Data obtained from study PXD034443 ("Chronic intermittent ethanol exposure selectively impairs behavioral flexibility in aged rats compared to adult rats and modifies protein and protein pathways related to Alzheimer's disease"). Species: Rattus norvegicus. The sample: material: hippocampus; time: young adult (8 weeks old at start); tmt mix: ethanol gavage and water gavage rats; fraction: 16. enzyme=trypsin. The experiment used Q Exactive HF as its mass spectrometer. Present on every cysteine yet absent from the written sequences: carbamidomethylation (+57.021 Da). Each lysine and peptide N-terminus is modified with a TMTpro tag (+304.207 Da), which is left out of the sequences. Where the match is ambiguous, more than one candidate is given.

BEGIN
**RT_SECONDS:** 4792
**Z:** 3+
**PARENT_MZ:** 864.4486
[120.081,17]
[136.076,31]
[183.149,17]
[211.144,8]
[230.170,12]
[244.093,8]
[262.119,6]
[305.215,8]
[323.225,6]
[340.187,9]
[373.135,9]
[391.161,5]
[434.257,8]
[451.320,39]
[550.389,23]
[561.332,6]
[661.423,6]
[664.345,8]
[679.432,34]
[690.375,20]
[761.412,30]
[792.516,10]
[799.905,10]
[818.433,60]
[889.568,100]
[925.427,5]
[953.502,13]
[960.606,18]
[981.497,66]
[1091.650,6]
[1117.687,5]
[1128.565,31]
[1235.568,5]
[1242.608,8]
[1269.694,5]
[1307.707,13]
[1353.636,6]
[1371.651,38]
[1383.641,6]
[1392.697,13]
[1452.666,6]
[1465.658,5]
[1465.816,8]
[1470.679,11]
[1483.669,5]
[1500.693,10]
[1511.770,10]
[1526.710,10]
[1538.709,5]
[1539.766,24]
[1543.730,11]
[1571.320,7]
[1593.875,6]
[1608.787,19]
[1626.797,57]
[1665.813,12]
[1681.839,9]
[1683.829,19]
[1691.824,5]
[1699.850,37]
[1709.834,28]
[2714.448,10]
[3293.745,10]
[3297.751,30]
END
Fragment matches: 451.320 y1, 550.389 y2, 679.432 y3, 792.516 y4, 889.568 y5, 960.606 y6, 1091.650 y7, 561.332 b3, 690.375 b4, 761.412 b5, 818.433 b6, 981.497 b7, 1128.565 b8, 1242.608 b9, 1371.651 b10, 1500.693 b11, 661.423 y3-H2O, 1353.636 b10-H2O, 1483.669 b11-NH3, 953.502 a7, 183.149 int PI-CO, 211.144 int PI, 244.093 int NE, 262.119 int FN, 340.187 int PIE, 373.135 int NEE, 391.161 int FNE, 120.081 immonium F, 136.076 immonium Y, 305.215 whole tag
First choice: AANEAGYFNEEMAPIEVK
Match probability: 0.99
Mods: only the fixed ones
Calculated monoisotopic mass: 2590.3234 Da
Backbone bonds with an ion: 15 of 17
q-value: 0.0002
Organism: Rattus norvegicus